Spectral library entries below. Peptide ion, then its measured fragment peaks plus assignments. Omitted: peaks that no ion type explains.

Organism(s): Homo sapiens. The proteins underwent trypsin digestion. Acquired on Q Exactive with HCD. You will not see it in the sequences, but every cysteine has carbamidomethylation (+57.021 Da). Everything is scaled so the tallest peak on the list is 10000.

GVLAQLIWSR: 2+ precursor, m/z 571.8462
84.045:747 "immonium Q-NH3"
86.098:10000 "immonium L/I"
101.072:934 "immonium Q"
129.104:3438 "a2"
157.100:1827 "b2"
157.136:756 "LA-CO internal"
159.093:958 "immonium W"
175.122:821 "y1"
185.131:861 "LA internal"
200.106:509 "AQ internal"
262.156:1043 "y2"
270.186:2380 "b3"
274.123:273 "WS internal"
341.221:379 "b4"
392.734:346 "y6-H2O(2+)"
431.207:309 "y3-NH3"
448.236:2053 "y3"
561.321:1957 "y4"
674.406:2698 "y5"
784.461:834 "y6-H2O"
785.452:775 "y6-NH3"
802.472:2737 "y6"
873.505:3879 "y7"
986.581:1323 "y8"
Chance of being right: 0.99

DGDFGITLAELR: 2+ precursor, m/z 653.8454
102.056:703 "immonium E"
120.082:10000 "immonium F"
173.057:533 "b2"
175.121:1416 "y1"
288.087:1827 "b3"
288.207:670 "y2"
488.288:807 "y4"
492.177:719 "b5"
601.369:891 "y5"
605.269:557 "b6"
702.421:3784 "y6"
872.525:3096 "y8"
Chance of being right: 0.99